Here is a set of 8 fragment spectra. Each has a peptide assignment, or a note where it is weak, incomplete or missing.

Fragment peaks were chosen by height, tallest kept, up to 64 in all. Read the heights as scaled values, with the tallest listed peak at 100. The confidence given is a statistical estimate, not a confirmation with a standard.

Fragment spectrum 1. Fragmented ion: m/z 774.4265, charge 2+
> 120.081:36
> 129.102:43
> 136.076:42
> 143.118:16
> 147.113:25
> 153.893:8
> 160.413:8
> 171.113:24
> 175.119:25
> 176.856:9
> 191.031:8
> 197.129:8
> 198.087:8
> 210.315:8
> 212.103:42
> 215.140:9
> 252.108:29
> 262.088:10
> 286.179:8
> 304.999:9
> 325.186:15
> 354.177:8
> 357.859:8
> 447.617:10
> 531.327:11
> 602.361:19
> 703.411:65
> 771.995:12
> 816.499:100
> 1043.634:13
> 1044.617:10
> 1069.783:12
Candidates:
- LGANM[+15.9949]NLLTAAALTR picked at isotope +2 (secure)
Fragment assignments:
> 120.081:36 [?]
> 129.102:43 [?]
> 136.076:42 [?]
> 143.118:16 [a2]
> 147.113:25 [?]
> 153.893:8 [?]
> 160.413:8 [?]
> 171.113:24 [b2]
> 175.119:25 [y1]
> 176.856:9 [?]
> 191.031:8 [?]
> 197.129:8 [internal LT-H2O]
> 198.087:8 [?]
> 210.315:8 [?]
> 212.103:42 [?]
> 215.140:9 [internal LT]
> 252.108:29 [?]
> 262.088:10 [internal NM[+15.9949]]
> 286.179:8 [internal LTA]
> 304.999:9 [?]
> 325.186:15 [?]
> 354.177:8 [?]
> 357.859:8 [?]
> 447.617:10 [?]
> 531.327:11 [y5]
> 602.361:19 [y6]
> 703.411:65 [y7]
> 771.995:12 [?]
> 816.499:100 [y8]
> 1043.634:13 [y10]
> 1044.617:10 [?]
> 1069.783:12 [?]

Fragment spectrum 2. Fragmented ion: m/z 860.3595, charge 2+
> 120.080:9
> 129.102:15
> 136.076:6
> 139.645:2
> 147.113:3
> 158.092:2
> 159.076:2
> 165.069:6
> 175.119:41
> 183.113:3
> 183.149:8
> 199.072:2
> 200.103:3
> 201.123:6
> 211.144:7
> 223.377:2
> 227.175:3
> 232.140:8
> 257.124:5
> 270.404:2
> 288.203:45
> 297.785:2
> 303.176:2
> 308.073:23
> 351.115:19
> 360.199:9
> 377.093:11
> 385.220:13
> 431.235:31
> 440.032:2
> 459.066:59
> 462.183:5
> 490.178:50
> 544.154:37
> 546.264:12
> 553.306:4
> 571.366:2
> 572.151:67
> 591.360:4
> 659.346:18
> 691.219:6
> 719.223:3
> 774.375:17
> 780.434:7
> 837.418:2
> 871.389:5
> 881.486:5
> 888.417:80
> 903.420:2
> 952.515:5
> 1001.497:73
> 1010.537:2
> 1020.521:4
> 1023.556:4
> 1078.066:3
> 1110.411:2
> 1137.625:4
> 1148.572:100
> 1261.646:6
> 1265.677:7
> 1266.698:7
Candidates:
- M[+15.9949]C[+57.0215]C[+47.9847]LFINDLDAGAGR (probable)
Fragment assignments:
> 120.080:9 [imm(F)]
> 129.102:15 [?]
> 136.076:6 [?]
> 139.645:2 [?]
> 147.113:3 [?]
> 158.092:2 [y1-NH3]
> 159.076:2 [?]
> 165.069:6 [?]
> 175.119:41 [y1]
> 183.113:3 [?]
> 183.149:8 [?]
> 199.072:2 [?]
> 200.103:3 [internal AGA]
> 201.123:6 [?]
> 211.144:7 [?]
> 223.377:2 [?]
> 227.175:3 [?]
> 232.140:8 [y2]
> 257.124:5 [internal AGAG]
> 270.404:2 [?]
> 288.203:45 [?]
> 297.785:2 [?]
> 303.176:2 [y3]
> 308.073:23 [b2]
> 351.115:19 [?]
> 360.199:9 [y4]
> 377.093:11 [?]
> 385.220:13 [?]
> 431.235:31 [y5]
> 440.032:2 [?]
> 459.066:59 [b3]
> 462.183:5 [?]
> 490.178:50 [?]
> 544.154:37 [a4]
> 546.264:12 [y6]
> 553.306:4 [?]
> 571.366:2 [?]
> 572.151:67 [b4]
> 591.360:4 [?]
> 659.346:18 [y7]
> 691.219:6 [?]
> 719.223:3 [b5]
> 774.375:17 [y8]
> 780.434:7 [?]
> 837.418:2 [?]
> 871.389:5 [y9-NH3]
> 881.486:5 [?]
> 888.417:80 [y9]
> 903.420:2 [?]
> 952.515:5 [?]
> 1001.497:73 [y10]
> 1010.537:2 [?]
> 1020.521:4 [?]
> 1023.556:4 [?]
> 1078.066:3 [?]
> 1110.411:2 [?]
> 1137.625:4 [?]
> 1148.572:100 [y11]
> 1261.646:6 [y12]
> 1265.677:7 [?]
> 1266.698:7 [?]

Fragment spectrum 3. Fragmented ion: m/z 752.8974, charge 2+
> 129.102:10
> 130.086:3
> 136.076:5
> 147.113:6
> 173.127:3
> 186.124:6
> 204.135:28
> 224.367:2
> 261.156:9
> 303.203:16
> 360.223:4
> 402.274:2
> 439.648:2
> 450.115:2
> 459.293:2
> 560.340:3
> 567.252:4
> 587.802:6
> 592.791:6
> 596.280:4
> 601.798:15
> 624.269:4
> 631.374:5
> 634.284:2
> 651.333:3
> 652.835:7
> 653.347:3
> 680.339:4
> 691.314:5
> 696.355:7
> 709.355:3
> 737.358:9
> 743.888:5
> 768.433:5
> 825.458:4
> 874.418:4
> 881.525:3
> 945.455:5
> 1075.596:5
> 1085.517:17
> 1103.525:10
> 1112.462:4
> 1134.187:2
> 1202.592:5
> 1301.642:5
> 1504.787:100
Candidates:
- LSGGDH[+57.0215]IHAGTVVGK (favoured)
Fragment assignments:
> 129.102:10 [y1-H2O]
> 130.086:3 [y1-NH3]
> 136.076:5 [?]
> 147.113:6 [y1]
> 173.127:3 [a2]
> 186.124:6 [y2-H2O]
> 204.135:28 [y2]
> 224.367:2 [?]
> 261.156:9 [?]
> 303.203:16 [y3]
> 360.223:4 [?]
> 402.274:2 [y4]
> 439.648:2 [?]
> 450.115:2 [?]
> 459.293:2 [?]
> 560.340:3 [y6]
> 567.252:4 [?]
> 587.802:6 [?]
> 592.791:6 [b12-H2O++]
> 596.280:4 [a6]
> 601.798:15 [b12++]
> 624.269:4 [b6]
> 631.374:5 [y7]
> 634.284:2 [?]
> 651.333:3 [b13++]
> 652.835:7 [y13++]
> 653.347:3 [?]
> 680.339:4 [?]
> 691.314:5 [?]
> 696.355:7 [y14++]
> 709.355:3 [?]
> 737.358:9 [b7]
> 743.888:5 [p-H2O++]
> 768.433:5 [y8]
> 825.458:4 [?]
> 874.418:4 [b8]
> 881.525:3 [y9]
> 945.455:5 [b9]
> 1075.596:5 [y10]
> 1085.517:17 [b11-H2O]
> 1103.525:10 [b11]
> 1112.462:4 [?]
> 1134.187:2 [?]
> 1202.592:5 [b12]
> 1301.642:5 [b13]
> 1504.787:100 [p]

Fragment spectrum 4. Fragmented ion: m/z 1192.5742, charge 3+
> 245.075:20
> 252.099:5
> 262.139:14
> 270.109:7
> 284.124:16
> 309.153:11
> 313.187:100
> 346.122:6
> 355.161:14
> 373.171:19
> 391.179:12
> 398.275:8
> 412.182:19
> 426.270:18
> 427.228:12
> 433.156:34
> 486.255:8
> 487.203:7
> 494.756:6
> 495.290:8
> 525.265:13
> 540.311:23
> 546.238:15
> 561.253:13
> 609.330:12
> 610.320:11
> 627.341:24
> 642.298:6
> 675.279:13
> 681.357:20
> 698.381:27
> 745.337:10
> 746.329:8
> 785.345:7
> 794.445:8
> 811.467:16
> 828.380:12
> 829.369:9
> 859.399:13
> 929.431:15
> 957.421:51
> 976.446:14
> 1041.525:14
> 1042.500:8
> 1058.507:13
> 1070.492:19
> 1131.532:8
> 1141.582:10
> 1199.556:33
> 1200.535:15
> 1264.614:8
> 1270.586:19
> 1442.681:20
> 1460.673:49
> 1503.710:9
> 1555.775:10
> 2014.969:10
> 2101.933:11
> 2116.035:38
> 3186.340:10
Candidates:
- IAQLNSAIDDVSSQLKSEDTPN[+0.9840]GAALSTDEIEATA (probable)
Fragment assignments:
> 245.075:20 [internal ED]
> 252.099:5 [?]
> 262.139:14 [y3]
> 270.109:7 [internal PN[+0.9840]G]
> 284.124:16 [?]
> 309.153:11 [?]
> 313.187:100 [b3]
> 346.122:6 [internal EDT]
> 355.161:14 [?]
> 373.171:19 [y4-H2O]
> 391.179:12 [y4]
> 398.275:8 [a4]
> 412.182:19 [internal PN[+0.9840]GAA]
> 426.270:18 [b4]
> 427.228:12 [internal AQLN]
> 433.156:34 [internal SEDT]
> 486.255:8 [y5-H2O]
> 487.203:7 [internal DEIE]
> 494.756:6 [?]
> 495.290:8 [?]
> 525.265:13 [internal PN[+0.9840]GAAL]
> 540.311:23 [b5]
> 546.238:15 [?]
> 561.253:13 [?]
> 609.330:12 [b6-H2O]
> 610.320:11 [b6-NH3]
> 627.341:24 [b6]
> 642.298:6 [?]
> 675.279:13 [?]
> 681.357:20 [b7-NH3]
> 698.381:27 [b7]
> 745.337:10 [?]
> 746.329:8 [?]
> 785.345:7 [?]
> 794.445:8 [b8-NH3]
> 811.467:16 [b8]
> 828.380:12 [?]
> 829.369:9 [?]
> 859.399:13 [?]
> 929.431:15 [?]
> 957.421:51 [?]
> 976.446:14 [?]
> 1041.525:14 [b10]
> 1042.500:8 [?]
> 1058.507:13 [b20++]
> 1070.492:19 [?]
> 1131.532:8 [y22++]
> 1141.582:10 [?]
> 1199.556:33 [?]
> 1200.535:15 [?]
> 1264.614:8 [?]
> 1270.586:19 [?]
> 1442.681:20 [?]
> 1460.673:49 [y15]
> 1503.710:9 [?]
> 1555.775:10 [b15]
> 2014.969:10 [b19]
> 2101.933:11 [?]
> 2116.035:38 [b20]
> 3186.340:10 [?]

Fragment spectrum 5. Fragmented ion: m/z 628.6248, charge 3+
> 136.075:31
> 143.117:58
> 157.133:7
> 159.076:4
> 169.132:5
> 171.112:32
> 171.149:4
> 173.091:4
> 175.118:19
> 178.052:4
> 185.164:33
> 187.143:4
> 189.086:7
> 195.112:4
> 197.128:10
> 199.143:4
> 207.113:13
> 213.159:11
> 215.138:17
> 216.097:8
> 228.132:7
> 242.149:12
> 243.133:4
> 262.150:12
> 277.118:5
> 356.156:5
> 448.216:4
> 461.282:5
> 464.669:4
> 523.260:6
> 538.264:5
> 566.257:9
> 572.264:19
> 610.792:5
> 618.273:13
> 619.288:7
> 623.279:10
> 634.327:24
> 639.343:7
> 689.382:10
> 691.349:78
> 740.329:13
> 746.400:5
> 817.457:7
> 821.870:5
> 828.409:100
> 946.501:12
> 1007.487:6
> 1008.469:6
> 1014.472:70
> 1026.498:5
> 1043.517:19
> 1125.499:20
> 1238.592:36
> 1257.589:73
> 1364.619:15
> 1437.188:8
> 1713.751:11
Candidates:
- GLAYDTSDDQ[+0.9840]QDITRGK (probable)
- GLAYDTSDDQQ[+0.9840]DITRGK (outside chance)
Positional isomers that this scan does not fully resolve.
Fragment assignments (first sequence):
> 136.075:31 [imm(Y)]
> 143.117:58 [a2]
> 157.133:7 [?]
> 159.076:4 [?]
> 169.132:5 [?]
> 171.112:32 [b2]
> 171.149:4 [?]
> 173.091:4 [?]
> 175.118:19 [?]
> 178.052:4 [?]
> 185.164:33 [?]
> 187.143:4 [?]
> 189.086:7 [?]
> 195.112:4 [?]
> 197.128:10 [?]
> 199.143:4 [?]
> 207.113:13 [?]
> 213.159:11 [?]
> 215.138:17 [?]
> 216.097:8 [?]
> 228.132:7 [?]
> 242.149:12 [b3]
> 243.133:4 [?]
> 262.150:12 [?]
> 277.118:5 [?]
> 356.156:5 [?]
> 448.216:4 [?]
> 461.282:5 [y4]
> 464.669:4 [?]
> 523.260:6 [?]
> 538.264:5 [?]
> 566.257:9 [?]
> 572.264:19 [?]
> 610.792:5 [?]
> 618.273:13 [?]
> 619.288:7 [?]
> 623.279:10 [y11-H2O++]
> 634.327:24 [?]
> 639.343:7 [?]
> 689.382:10 [y6]
> 691.349:78 [?]
> 740.329:13 [y13++]
> 746.400:5 [?]
> 817.457:7 [y7]
> 821.870:5 [y14++]
> 828.409:100 [?]
> 946.501:12 [y8]
> 1007.487:6 [?]
> 1008.469:6 [?]
> 1014.472:70 [?]
> 1026.498:5 [?]
> 1043.517:19 [y9-H2O]
> 1125.499:20 [?]
> 1238.592:36 [?]
> 1257.589:73 [?]
> 1364.619:15 [y12]
> 1437.188:8 [?]
> 1713.751:11 [y15]

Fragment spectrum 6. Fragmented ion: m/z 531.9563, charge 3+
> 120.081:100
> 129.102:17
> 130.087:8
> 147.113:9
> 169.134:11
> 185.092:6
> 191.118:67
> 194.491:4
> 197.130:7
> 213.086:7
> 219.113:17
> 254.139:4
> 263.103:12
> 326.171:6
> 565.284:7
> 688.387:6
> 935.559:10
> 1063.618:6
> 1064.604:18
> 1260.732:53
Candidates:
- AFDPVETIKQ[+0.9840]GFIK (favoured)
Fragment assignments:
> 120.081:100 [imm(F)]
> 129.102:17 [y1-H2O]
> 130.087:8 [y1-NH3]
> 147.113:9 [y1]
> 169.134:11 [internal PV-CO]
> 185.092:6 [internal DP-CO]
> 191.118:67 [a2]
> 194.491:4 [?]
> 197.130:7 [internal PV]
> 213.086:7 [internal DP]
> 219.113:17 [b2]
> 254.139:4 [?]
> 263.103:12 [internal FD]
> 326.171:6 [internal PVE]
> 565.284:7 [?]
> 688.387:6 [y12++]
> 935.559:10 [y8]
> 1063.618:6 [?]
> 1064.604:18 [y9]
> 1260.732:53 [y11]

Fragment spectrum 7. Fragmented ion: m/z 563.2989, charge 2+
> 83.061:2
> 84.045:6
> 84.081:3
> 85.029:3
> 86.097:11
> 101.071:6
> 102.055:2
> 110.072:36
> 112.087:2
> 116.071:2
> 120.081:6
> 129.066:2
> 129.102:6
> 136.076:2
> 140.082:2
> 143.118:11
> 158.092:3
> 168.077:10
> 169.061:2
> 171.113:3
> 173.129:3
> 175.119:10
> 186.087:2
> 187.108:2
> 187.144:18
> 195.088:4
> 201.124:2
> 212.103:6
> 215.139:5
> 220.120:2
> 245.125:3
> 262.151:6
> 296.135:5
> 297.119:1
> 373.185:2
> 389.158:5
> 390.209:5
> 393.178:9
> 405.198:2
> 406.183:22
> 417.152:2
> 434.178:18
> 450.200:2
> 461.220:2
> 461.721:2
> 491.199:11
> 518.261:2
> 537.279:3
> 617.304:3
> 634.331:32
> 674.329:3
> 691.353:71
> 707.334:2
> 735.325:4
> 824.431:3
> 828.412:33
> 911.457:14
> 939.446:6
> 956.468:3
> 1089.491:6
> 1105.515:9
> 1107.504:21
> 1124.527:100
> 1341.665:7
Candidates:
- TLSGQTSYLR (outside chance)
Fragment assignments:
> 83.061:2 [?]
> 84.045:6 [imm(Q-NH3)]
> 84.081:3 [?]
> 85.029:3 [?]
> 86.097:11 [imm(L/I)]
> 101.071:6 [imm(Q)]
> 102.055:2 [?]
> 110.072:36 [?]
> 112.087:2 [imm(R-NH3)]
> 116.071:2 [?]
> 120.081:6 [?]
> 129.066:2 [?]
> 129.102:6 [?]
> 136.076:2 [imm(Y)]
> 140.082:2 [?]
> 143.118:11 [?]
> 158.092:3 [y1-NH3]
> 168.077:10 [?]
> 169.061:2 [?]
> 171.113:3 [?]
> 173.129:3 [?]
> 175.119:10 [y1]
> 186.087:2 [?]
> 187.108:2 [?]
> 187.144:18 [a2]
> 195.088:4 [?]
> 201.124:2 [?]
> 212.103:6 [?]
> 215.139:5 [b2]
> 220.120:2 [?]
> 245.125:3 [?]
> 262.151:6 [?]
> 296.135:5 [?]
> 297.119:1 [?]
> 373.185:2 [?]
> 389.158:5 [?]
> 390.209:5 [?]
> 393.178:9 [?]
> 405.198:2 [?]
> 406.183:22 [?]
> 417.152:2 [?]
> 434.178:18 [?]
> 450.200:2 [?]
> 461.220:2 [?]
> 461.721:2 [?]
> 491.199:11 [?]
> 518.261:2 [?]
> 537.279:3 [?]
> 617.304:3 [?]
> 634.331:32 [?]
> 674.329:3 [?]
> 691.353:71 [?]
> 707.334:2 [?]
> 735.325:4 [?]
> 824.431:3 [y7]
> 828.412:33 [?]
> 911.457:14 [y8]
> 939.446:6 [?]
> 956.468:3 [?]
> 1089.491:6 [?]
> 1105.515:9 [?]
> 1107.504:21 [?]
> 1124.527:100 [?]
> 1341.665:7 [?]

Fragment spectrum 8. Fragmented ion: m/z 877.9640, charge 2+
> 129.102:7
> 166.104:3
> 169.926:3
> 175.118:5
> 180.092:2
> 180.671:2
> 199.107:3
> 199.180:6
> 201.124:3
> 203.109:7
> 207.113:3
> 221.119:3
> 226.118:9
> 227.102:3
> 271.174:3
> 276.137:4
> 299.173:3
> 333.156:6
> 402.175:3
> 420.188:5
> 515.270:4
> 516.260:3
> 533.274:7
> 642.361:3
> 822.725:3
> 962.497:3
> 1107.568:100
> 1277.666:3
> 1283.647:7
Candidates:
- ISFQGIPGAYSETAALK picked at isotope +2 (probable)
Fragment assignments:
> 129.102:7 [y1-H2O]
> 166.104:3 [?]
> 169.926:3 [?]
> 175.118:5 [?]
> 180.092:2 [?]
> 180.671:2 [?]
> 199.107:3 [?]
> 199.180:6 [?]
> 201.124:3 [b2]
> 203.109:7 [?]
> 207.113:3 [?]
> 221.119:3 [?]
> 226.118:9 [internal PGA]
> 227.102:3 [?]
> 271.174:3 [?]
> 276.137:4 [?]
> 299.173:3 [internal QGI]
> 333.156:6 [internal FQG]
> 402.175:3 [?]
> 420.188:5 [internal SFQG]
> 515.270:4 [b5-H2O]
> 516.260:3 [?]
> 533.274:7 [b5]
> 642.361:3 [?]
> 822.725:3 [?]
> 962.497:3 [?]
> 1107.568:100 [y11]
> 1277.666:3 [y13]
> 1283.647:7 [?]

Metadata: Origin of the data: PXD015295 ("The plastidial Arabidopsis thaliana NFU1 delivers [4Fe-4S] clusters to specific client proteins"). Sample species: Arabidopsis thaliana. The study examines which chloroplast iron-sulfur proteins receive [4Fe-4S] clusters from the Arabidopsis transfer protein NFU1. Digestion: trypsin. Analysis was carried out on Q Exactive. Charge deconvolution was applied to those fragments whose charge was readable.